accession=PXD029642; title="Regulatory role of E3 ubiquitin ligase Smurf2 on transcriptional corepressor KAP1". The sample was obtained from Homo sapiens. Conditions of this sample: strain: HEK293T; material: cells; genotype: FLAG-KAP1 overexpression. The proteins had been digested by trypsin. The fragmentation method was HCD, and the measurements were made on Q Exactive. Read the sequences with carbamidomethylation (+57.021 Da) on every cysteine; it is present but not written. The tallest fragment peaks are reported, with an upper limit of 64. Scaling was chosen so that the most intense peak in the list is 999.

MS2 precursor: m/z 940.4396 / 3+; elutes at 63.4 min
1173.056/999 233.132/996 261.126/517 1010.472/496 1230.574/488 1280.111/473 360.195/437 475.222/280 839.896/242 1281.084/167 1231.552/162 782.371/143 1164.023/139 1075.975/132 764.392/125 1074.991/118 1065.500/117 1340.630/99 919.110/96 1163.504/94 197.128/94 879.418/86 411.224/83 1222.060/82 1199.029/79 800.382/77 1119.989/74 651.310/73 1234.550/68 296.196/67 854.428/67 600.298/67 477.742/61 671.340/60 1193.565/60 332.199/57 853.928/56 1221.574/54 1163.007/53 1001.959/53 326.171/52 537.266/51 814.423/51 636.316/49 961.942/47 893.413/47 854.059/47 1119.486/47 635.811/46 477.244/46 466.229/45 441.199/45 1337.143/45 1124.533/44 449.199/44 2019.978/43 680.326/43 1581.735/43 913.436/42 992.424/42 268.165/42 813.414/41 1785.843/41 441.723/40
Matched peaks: 1173.056 y19++; 233.132 a2+; 261.126 b2+; 1010.472 y16++; 1230.574 y20++; 1280.111 y21++; 360.195 b3+; 475.222 b4+; 782.371 b7-H2O+; 764.392 y6+; 1074.991 y17++; 1065.500 y8+; 1340.630 y10+; 919.110 parent-CH4SO+++; 197.128 b2-CH4SO+; 879.418 y7+; 411.224 b4-CH4SO+; 1222.060 y20-NH3++; 800.382 b7+; 651.310 y5+; 296.196 b3-CH4SO+; 671.340 b6+; 1193.565 y9+; 332.199 a3+; 1221.574 y20-H2O++; 1001.959 y16-NH3++; 326.171 internal PVE; 537.266 y4+; 961.942 y15++; 893.413 y14++; 466.229 y3+; 441.199 internal DPVE; 1124.533 y18++; 449.199 y3-NH3+; 1581.735 y12-H2O+; 1785.843 y14+
Ranked matches:
  M[Oxidation]IVDPVEPHGEMKFQWDLNAW[Dioxidation]TK	probable
Intensity explained: 76%
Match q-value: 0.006
Neutral mass: 2818.297 Da
Stretches of unproven order: M1-I2, G10-K13, W21-K23